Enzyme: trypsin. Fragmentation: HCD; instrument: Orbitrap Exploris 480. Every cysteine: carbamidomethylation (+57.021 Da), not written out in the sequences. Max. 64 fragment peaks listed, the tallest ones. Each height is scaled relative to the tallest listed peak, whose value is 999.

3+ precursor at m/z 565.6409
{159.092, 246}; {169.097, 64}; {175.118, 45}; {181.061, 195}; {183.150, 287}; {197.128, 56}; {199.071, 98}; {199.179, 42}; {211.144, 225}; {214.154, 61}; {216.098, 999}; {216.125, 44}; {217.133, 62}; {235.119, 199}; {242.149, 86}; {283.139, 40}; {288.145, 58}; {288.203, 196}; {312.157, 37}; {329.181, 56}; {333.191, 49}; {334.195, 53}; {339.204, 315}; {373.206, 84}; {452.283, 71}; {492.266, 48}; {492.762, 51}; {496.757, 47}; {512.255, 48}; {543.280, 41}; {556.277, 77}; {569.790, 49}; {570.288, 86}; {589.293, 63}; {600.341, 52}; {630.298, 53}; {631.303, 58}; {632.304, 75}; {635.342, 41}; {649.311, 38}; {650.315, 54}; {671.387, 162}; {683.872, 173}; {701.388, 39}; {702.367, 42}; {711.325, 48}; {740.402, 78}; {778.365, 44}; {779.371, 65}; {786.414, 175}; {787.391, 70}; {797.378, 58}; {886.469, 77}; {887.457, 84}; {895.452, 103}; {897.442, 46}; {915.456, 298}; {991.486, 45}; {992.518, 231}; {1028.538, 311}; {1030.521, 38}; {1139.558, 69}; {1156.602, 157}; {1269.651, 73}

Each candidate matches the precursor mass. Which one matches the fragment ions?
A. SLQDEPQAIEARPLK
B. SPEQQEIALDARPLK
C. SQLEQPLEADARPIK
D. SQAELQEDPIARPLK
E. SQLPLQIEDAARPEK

Option E. Tally of matched b and y ions: 2 for A, 0 for B, 4 for C, 2 for D and 12 for E.

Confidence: confident, 99%
Matched peaks:
int(LP-CO) 183.150
b2-NH3 199.071
int(LP) 211.144
int(QL-CO) 214.154
b2 216.098
int(QL) 242.149
b3-NH3 312.157
b3 329.181
int(QLP) 339.204
y3 373.206
y10-H2O^2 569.790
y10-NH3^2 570.288
y5 600.341
y11^2 635.342
y6 671.387
y12^2 683.872
b13-H2O^2 701.388
y13^2 740.402
y7 786.414
y8-H2O 897.442
y8 915.456
y9 1028.538
y10-NH3 1139.558
y10 1156.602